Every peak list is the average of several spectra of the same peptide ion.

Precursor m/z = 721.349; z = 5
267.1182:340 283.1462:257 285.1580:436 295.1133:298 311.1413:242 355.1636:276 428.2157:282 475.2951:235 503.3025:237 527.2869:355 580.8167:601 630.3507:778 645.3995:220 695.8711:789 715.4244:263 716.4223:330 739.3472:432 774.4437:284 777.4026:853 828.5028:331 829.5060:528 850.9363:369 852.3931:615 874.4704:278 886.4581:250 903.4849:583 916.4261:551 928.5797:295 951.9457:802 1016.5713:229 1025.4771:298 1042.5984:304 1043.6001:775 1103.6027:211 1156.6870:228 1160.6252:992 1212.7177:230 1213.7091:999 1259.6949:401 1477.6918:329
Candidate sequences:
- GFKGIMEGEYDHLPEQAFYMVGSIEEAVEKAK: good
PTMs: none | Chemical formula: C162H244N38O51S2 | Theoretical neutral mass: 3601.7109 Da | Share of listed intensity explained: 67% | Backbone bonds with an ion: 15 of 31
Ions assigned:
y4+	475.30
y6+	645.40
y7+	774.44
y8+	903.48
y9+	1016.57
y10+	1103.60
y11+	1160.63
y11++	580.82
y12+	1259.69
y12++	630.35
y13++	695.87
y14++	777.40
y15++	850.94
y16++	886.46
b5+	503.30
b13+	1477.69
b13++	739.35
b15++	852.39
b16++	916.43
b17++	951.95
b18++	1025.48
int(YM-CO)	267.12
int(FY-CO)	283.15
int(YM)	295.11
int(FY)	311.14
int(PEQ)	355.16

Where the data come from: The material is from Escherichia coli. Precursors were fragmented using HCD.